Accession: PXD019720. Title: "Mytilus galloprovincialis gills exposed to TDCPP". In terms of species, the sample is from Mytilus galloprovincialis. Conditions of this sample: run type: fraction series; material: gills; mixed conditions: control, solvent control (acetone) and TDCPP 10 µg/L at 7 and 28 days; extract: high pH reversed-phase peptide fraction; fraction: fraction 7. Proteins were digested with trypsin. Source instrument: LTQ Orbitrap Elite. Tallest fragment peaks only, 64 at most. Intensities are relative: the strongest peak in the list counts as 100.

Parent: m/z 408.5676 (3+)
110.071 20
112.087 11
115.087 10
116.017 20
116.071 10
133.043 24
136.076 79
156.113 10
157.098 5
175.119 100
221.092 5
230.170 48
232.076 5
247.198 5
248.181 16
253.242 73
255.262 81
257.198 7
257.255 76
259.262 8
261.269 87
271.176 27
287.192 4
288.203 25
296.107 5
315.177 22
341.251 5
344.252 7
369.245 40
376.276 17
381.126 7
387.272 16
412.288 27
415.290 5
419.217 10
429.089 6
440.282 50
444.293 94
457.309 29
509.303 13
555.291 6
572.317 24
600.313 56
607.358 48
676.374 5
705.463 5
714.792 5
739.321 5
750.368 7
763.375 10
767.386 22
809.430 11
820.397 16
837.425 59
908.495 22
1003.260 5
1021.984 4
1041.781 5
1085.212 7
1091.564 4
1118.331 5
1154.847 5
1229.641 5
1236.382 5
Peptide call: [TMT6plex]-RAC[Carbamidomethyl]YGVLR
Probability: 99%
Mass error: +0.2 ppm
Backbone bonds with an ion: 6 of 7
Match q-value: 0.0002
Protein match: 40S ribosomal protein S3 (MGAL_10B073729, A0A8B6DCE2)
Residues: 119-126
Taxon: Mytilus galloprovincialis
Order not fixed by the main ion series: R1-A2
Peak annotations:
175.12 → y1
288.20 → y2
387.27 → y3
444.29 → y4
607.36 → y5
767.39 → y6
457.31 → b2
837.43 → b5
419.22 → b5++
271.18 → y2-NH3
750.37 → y6-NH3
440.28 → b2-NH3
600.31 → b3-NH3
763.38 → b4-NH3
820.40 → b5-NH3
809.43 → a5
157.10 → int GV
221.09 → int YG
232.08 → int AC[Carbamidomethyl]
381.13 → int C[Carbamidomethyl]YG
112.09 → Imm-R-NH3
133.04 → Imm-C(cam)
136.08 → Imm-Y
230.17 → intact tag